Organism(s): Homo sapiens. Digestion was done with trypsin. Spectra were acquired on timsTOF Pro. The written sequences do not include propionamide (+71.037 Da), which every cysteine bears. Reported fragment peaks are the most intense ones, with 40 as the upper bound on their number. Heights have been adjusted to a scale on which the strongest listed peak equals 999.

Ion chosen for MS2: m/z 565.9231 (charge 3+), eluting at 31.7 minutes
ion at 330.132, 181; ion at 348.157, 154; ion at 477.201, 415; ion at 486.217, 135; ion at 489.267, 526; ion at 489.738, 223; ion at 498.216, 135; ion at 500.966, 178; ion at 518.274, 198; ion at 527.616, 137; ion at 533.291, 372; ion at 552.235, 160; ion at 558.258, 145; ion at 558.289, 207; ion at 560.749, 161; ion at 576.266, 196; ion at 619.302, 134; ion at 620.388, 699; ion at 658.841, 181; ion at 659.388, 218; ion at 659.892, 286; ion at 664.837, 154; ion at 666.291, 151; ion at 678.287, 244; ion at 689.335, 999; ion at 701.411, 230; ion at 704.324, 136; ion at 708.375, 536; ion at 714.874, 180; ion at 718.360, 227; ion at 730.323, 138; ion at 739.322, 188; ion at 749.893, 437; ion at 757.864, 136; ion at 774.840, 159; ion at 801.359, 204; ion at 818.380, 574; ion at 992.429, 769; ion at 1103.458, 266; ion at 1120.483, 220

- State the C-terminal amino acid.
  Residue: lysine (K).

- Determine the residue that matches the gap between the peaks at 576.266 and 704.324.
  The gap is 128.058, which matches glutamine (Q), residue mass 128.059.

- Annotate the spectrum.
  y4+ at 518.274, y6+ at 689.335, y7+ at 818.380, y8+ at 992.429, y9+ at 1120.483, y9++ at 560.749, y12++ at 739.322, y13++ at 774.840, b3+ at 348.157, b4+ at 477.201, b5+ at 576.266, b6+ at 704.324, y7-NH3+ at 801.359, y9-NH3+ at 1103.458, y9-NH3++ at 552.235, y11-NH3++ at 666.291, y12-H2O++ at 730.323, b5-H2O+ at 558.258, internal-AEE at 330.132, internal-EEVQ at 486.217

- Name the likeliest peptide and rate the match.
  {"FAEEVQCEGNSFHK": 0.99}